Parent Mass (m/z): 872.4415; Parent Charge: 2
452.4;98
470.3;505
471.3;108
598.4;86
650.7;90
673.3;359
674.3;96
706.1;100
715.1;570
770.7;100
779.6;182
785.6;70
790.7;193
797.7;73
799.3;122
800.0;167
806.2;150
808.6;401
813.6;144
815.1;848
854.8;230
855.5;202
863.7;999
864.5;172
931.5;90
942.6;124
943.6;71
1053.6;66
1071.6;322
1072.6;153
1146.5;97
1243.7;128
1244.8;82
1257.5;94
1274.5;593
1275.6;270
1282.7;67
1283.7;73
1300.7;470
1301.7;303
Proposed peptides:
- DAEKGGDEENTKPLLK	99%
Calculated mass: 1742.8687 Da; Cleavages seen: 10 of 15; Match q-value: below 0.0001
Matched peaks:
* 452.4 = y4-H2O
* 470.3 = y4
* 471.3 = y4 M+1
* 598.4 = y5
* 673.3 = b7
* 674.3 = b7 M+1
* 715.1 = y13++
* 779.6 = y14++
* 813.6 = y7
* 815.1 = y15++
* 863.7 = p-H2O++
* 931.5 = b9
* 942.6 = y8
* 943.6 = y8 M+1
* 1053.6 = y9-H2O
* 1071.6 = y9
* 1072.6 = y9 M+1
* 1146.5 = b11
* 1243.7 = y11
* 1244.8 = y11 M+1
* 1257.5 = b12-NH3
* 1274.5 = b12
* 1275.6 = b12 M+1
* 1282.7 = y12-H2O
* 1283.7 = y12-NH3
* 1300.7 = y12
* 1301.7 = y12 M+1

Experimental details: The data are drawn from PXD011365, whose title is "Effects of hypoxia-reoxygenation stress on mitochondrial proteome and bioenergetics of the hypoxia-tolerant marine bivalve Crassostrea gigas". The sample comes from Magallana gigas. Sample details: material: gill mitochondria; extract: phosphoprotein-enriched mitochondrial proteins. Enzymatic digestion was performed using trypsin. MS2 resolution: low (0.5 m/z tolerance).